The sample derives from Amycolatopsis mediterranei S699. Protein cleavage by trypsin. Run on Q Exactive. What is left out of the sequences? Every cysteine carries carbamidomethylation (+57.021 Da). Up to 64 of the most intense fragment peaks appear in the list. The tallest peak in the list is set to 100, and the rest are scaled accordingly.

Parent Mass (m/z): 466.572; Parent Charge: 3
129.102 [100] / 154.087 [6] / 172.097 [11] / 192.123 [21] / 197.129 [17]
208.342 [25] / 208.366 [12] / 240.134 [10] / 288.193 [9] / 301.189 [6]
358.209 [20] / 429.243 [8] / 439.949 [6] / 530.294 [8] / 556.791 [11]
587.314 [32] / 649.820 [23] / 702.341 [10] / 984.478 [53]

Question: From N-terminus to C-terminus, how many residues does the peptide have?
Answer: Residue count: 15.

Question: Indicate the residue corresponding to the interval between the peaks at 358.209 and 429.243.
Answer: The interval measures 71.034 and matches alanine (A), residue mass 71.037.

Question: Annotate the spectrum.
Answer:
129.102,a2+
301.189,y3+
358.209,y4+
429.243,y5+
530.294,y6+
556.791,y12++
587.314,y7+
649.820,y14++
702.341,y8+
984.478,y11+

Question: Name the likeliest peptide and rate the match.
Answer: VGEKPANDGTAGPGK 99%

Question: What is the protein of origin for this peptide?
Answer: Transcription elongation factor GreA (greA, A0A9R0P5M4), residues 79 to 93.